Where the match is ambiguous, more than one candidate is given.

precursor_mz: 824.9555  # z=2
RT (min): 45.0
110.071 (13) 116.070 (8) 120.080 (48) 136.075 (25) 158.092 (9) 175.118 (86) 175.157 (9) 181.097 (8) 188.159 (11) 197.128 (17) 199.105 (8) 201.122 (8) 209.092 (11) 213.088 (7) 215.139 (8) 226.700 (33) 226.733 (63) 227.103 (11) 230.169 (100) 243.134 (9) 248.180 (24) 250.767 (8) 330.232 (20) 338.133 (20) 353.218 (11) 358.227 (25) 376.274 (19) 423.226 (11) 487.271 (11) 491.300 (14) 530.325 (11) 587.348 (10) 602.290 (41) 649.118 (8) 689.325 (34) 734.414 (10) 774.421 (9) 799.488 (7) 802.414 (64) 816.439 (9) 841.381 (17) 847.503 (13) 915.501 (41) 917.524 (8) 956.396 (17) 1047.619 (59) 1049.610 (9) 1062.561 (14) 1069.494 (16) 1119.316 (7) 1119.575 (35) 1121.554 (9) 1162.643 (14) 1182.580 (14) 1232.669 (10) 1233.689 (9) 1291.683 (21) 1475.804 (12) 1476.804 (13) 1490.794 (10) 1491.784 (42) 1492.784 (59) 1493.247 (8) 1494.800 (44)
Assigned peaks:
y_1+ +R	175.118
y_4+ +LLE	530.325
y_5+ +G	587.348
y_6+ +F	734.414
y_7+ +I	847.503
y_9+ +SI	1047.619
y_10+ +D	1162.643
y_11+ +E	1291.683
b_1+ +[+229.1629]-Q	358.227
b_2+ +E	487.271
b_3+ +D	602.290
b_4+ +S	689.325
b_5+ +I	802.414
b_6+ +I	915.501
b_7+ +F	1062.561
b_8+ +G	1119.575
b_9+ +L	1232.669
y_1-NH3+	158.092
a_1+	330.232
a_5+	774.421
prec-NH3++	816.439
SI internal	201.122
LE-CO internal	215.139
LE internal	243.134
imm F	120.080
tag ion	230.169
b_9+ 13C	1233.689
Top candidate: [+229.1629]-QEDSIIFGLLER
How sure: almost certain, 99%
Molecular formula: C71[13C]4H122N17[15N]O23
Calculated mass: 1647.9035 Da
Precursor error: -4.3 ppm
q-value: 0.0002
Observed mass: 1647.896 Da
Order not fixed by the main ion series: L10-E11

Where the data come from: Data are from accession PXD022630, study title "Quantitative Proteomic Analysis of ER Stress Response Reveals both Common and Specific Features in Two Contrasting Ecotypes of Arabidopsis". Sample: Arabidopsis thaliana. Whole 9-day-old seedlings treated 12 h with 5 µg/mL tunicamycin or untreated; urea lysis, TCA precipitation, trypsin digestion, TMT labelling, high-pH reverse-phase fractionation, nanoLC-MS/MS on Q Exactive Plus. Sample details: material: whole seedlings. Cleaved with trypsin. The experiment used HCD for fragmentation.